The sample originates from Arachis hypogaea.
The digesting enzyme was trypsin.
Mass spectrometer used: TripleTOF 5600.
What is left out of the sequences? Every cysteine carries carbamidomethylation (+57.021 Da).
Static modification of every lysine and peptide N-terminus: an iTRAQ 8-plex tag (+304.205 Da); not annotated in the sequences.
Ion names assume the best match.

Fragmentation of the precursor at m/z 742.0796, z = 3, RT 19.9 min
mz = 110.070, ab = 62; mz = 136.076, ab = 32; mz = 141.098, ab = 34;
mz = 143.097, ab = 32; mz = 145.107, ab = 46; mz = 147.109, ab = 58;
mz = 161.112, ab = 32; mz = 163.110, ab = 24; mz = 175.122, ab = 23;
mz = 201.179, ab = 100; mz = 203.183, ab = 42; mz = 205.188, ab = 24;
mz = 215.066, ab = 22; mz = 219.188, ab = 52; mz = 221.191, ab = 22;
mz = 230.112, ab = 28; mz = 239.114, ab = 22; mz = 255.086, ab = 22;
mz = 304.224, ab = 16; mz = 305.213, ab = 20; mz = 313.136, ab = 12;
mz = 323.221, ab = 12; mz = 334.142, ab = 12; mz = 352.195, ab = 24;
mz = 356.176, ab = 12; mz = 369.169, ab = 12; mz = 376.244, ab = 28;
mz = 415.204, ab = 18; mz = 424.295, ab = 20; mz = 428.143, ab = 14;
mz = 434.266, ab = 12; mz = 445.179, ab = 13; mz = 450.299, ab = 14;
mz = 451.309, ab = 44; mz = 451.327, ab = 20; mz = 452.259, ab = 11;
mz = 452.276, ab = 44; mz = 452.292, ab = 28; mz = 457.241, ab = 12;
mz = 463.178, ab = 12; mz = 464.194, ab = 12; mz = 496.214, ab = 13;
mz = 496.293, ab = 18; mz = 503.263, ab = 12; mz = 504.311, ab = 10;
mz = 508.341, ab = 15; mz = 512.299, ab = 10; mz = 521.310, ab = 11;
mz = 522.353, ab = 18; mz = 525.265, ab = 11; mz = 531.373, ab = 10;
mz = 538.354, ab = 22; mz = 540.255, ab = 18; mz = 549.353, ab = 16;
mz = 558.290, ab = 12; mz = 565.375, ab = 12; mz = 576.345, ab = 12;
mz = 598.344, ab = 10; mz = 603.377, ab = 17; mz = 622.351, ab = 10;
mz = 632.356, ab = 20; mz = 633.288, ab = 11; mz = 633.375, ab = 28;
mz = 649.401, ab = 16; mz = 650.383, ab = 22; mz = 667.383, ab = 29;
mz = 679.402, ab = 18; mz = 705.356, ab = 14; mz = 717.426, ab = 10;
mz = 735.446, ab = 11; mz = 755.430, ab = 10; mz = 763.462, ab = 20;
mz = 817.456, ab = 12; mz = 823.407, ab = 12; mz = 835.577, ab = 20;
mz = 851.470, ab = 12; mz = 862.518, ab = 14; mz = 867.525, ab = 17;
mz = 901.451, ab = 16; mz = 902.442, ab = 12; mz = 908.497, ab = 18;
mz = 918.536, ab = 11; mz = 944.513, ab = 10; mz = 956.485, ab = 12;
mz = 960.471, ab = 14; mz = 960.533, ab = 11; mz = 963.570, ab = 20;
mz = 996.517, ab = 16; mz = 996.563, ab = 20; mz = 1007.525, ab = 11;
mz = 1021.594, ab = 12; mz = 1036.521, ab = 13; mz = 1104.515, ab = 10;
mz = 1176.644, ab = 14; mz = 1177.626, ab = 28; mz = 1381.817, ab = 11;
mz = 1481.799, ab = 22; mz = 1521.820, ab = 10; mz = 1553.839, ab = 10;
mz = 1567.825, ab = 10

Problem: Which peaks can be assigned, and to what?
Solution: y1 (451.327), y2 (538.354), y3 (667.383), y5 (867.525), y5 2+ (434.266), y6 (996.563), b1 (452.276), b3 (650.383), b4 (763.462), b5 (862.518), b6 (963.570), imm. H (110.070), intact tag (305.213)

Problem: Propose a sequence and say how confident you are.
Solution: FPTLVTHQESLESK (99%)

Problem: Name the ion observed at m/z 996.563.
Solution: At m/z 996.563: y6, corresponding to the last 6 residues (ESLESK), charge 1+.

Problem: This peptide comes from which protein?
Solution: Kinesin-like protein (Ahy_B06g085905, A0A444YW46), residues 857 to 870 (not unique: other genes encoding it, 6).